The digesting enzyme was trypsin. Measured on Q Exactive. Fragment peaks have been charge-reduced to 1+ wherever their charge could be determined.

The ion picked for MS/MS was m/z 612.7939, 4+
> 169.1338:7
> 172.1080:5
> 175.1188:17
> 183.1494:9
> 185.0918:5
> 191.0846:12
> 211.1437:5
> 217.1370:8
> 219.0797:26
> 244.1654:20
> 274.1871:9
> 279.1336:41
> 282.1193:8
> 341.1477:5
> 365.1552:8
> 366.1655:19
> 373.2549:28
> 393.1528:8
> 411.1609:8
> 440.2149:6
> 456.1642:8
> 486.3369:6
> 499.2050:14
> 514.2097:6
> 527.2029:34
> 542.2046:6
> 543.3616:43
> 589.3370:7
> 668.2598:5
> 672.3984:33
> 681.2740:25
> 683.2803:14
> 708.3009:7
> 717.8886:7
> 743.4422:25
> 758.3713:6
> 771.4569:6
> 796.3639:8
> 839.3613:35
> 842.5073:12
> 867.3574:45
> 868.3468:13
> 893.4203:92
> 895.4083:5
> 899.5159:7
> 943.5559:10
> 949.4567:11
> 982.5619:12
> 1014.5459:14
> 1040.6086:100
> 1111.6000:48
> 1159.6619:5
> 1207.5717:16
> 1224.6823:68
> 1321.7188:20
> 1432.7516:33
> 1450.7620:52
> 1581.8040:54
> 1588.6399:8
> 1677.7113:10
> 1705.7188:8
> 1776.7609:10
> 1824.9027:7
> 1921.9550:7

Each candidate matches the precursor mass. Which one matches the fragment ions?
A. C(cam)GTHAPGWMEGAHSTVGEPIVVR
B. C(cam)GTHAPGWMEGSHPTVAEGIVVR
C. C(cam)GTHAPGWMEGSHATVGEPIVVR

It's B: C(cam)GTHAPGWMEGSHPTVAEGIVVR.

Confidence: very high, 99%
Peaks accounted for: y1 +R at 175.1188, y2 +V at 274.1871, y3 +V at 373.2549, y4 +I at 486.3369, y5 +G at 543.3616, y6 +E at 672.3984, y7 +A at 743.4422, y8 +V at 842.5073, y9 +T at 943.5559, y10 +P at 1040.6086, y11^2 +H at 589.3370, y13 +GS at 1321.7188, y14 +E at 1450.7620, y15 +M at 1581.8040, y17 +GW at 1824.9027, y18 +P at 1921.9550, b4 at 456.1642, b5 +A at 527.2029, b7 +PG at 681.2740, b8 +W at 867.3574, b16 at 1705.7188, b17 +A at 1776.7609, y11-H2O at 1159.6619, y14-H2O at 1432.7516, b15-H2O at 1588.6399, a5 at 499.2050, a8 at 839.3613, int GSH at 282.1193, int EGSH at 411.1609